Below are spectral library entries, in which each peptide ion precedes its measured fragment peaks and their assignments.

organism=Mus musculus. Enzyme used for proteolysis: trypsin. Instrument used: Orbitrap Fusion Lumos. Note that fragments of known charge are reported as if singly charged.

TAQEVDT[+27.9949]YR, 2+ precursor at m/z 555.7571
110.071(12.3)
112.087(10.6) [imm R-NH3]
115.087(8.5)
120.081(12.0)
129.102(25.2)
130.086(8.9)
136.062(11.4)
136.076(15.9) [imm Y]
143.118(89.9)
145.097(63.1) [a2]
147.113(17.7)
158.092(21.7) [y1-NH3]
173.092(27.6) [b2]
173.128(7.8)
175.119(55.6) [y1]
178.053(23.6)
178.261(10.4)
188.140(20.4)
200.104(11.8) [internal AQ]
210.025(7.2)
213.087(7.8)
215.114(11.1)
230.115(8.6) [internal QE-CO]
234.124(34.1)
240.099(14.4) [internal QE-H2O]
241.083(8.7)
242.150(7.1)
244.166(9.5)
246.127(9.8)
255.146(100.0)
256.202(40.3)
258.108(18.4) [internal QE]
262.119(19.4)
272.172(53.6)
284.198(14.1)
294.182(36.9)
338.183(9.0) [y2]
367.701(7.9)
409.190(11.4)
456.257(8.4)
461.750(8.5)
467.226(35.3) [y3]
478.916(12.5)
509.321(7.9)
511.299(14.4)
536.245(9.3)
538.288(9.7)
582.253(76.7) [y4]
637.349(13.1)
681.323(83.9) [y5]
734.389(10.5)
764.350(7.6)
792.351(13.3) [y6-H2O]
810.365(95.1) [y6]
811.447(32.4)
816.423(8.1)
867.421(10.4)
874.386(8.0)
875.391(8.4)
920.415(79.2) [y7-H2O]
921.402(46.4) [y7-NH3]
922.474(18.4)
938.425(60.4) [y7]
1009.464(9.0) [y8]
Confidence in the match: 0.90